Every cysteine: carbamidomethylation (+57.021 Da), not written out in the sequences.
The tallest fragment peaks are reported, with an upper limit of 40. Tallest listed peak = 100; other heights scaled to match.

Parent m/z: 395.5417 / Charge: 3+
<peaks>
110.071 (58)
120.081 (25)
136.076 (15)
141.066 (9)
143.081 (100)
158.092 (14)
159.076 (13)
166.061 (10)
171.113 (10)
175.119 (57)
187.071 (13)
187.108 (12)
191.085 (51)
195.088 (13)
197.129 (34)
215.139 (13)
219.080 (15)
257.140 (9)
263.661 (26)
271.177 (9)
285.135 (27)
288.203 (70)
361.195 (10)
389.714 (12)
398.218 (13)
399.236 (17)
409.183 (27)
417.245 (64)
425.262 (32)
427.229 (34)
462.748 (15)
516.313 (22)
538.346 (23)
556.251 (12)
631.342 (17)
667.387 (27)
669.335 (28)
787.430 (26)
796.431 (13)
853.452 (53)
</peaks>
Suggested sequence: SMLGEELHLR (0.99)
Error: +1.1 ppm
Bond coverage: 8 of 9
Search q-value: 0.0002
Residues whose order the peaks leave open: S1-M2
Labelled peaks: immonium H at 110.071, y1-17 at 158.092, internal GE-28 at 159.076, internal LG at 171.113, y1 at 175.119, internal GE at 187.071, a2 at 191.085, b2 at 219.080, y2-17 at 271.177, y2 at 288.203, y6-18^2+ at 389.714, y3 at 425.262, y7^2+ at 427.229, y4 at 538.346, y5 at 667.387, y6 at 796.431, y7 at 853.452
Apparently also in the isolation window: LFHGVDVELR (3+), giving b3 at 398.218, y3 at 417.245, y4 at 516.313, y5 at 631.342, b6 at 669.335, y7 at 787.430

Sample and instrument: Peptides were generated by digestion with trypsin. Mass spectrometer: Orbitrap Exploris 480. Fragmentation method: HCD.